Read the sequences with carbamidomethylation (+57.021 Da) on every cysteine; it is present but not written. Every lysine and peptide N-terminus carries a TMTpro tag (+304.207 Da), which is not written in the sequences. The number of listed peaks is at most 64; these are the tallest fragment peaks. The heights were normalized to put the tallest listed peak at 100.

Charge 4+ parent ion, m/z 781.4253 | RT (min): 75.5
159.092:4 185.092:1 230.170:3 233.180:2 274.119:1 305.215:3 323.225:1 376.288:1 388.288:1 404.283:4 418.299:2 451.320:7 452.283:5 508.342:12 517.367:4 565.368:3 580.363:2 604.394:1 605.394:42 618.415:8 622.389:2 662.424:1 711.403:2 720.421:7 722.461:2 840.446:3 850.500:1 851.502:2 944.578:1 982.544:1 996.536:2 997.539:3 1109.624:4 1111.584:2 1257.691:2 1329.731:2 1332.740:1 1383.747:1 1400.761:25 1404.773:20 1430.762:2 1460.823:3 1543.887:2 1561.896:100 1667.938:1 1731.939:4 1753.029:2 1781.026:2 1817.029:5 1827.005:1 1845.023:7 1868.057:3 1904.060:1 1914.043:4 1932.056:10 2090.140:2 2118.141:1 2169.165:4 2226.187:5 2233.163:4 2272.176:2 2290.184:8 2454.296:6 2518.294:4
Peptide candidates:
* VLTPTQVM[Oxidation]NRPSSISWDGLDPGK (prob. 99%)
Mods: oxidation on M8
Mass error: -0.2 ppm
Bond coverage: 15 of 22
Species: Rattus norvegicus
Order not fixed by the main ion series: P4-Q6, V7-R10, P11-S13
Fragment annotation: 159.092 is imm(W) | 305.215 is tag ion | 376.288 is a1 | 404.283 is b1 | 451.320 is y1 | 508.342 is y2 | 517.367 is b2 | 605.394 is y3 | 618.415 is b3 | 720.421 is y4 | 944.578 is b6 | 1460.823 is b10 | 1667.938 is b13-CH4SO | 1731.939 is b13 | 1781.026 is b14-CH4SO | 1817.029 is a14 | 1827.005 is b14-H2O | 1845.023 is b14 | 1868.057 is b15-CH4SO | 1904.060 is a15 | 1914.043 is b15-H2O | 1932.056 is b15 | 2090.140 is a16 | 2118.141 is b16 | 2169.165 is b17-CH4SO | 2226.187 is b18-CH4SO | 2233.163 is b17 | 2272.176 is b18-H2O | 2290.184 is b18 | 2454.296 is b20-CH4SO | 2518.294 is b20

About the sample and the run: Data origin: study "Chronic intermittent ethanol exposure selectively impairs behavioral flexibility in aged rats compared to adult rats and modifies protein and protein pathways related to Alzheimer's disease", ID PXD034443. Species of origin: Rattus norvegicus. For digestion, trypsin was used. The instrument in this experiment was Q Exactive HF.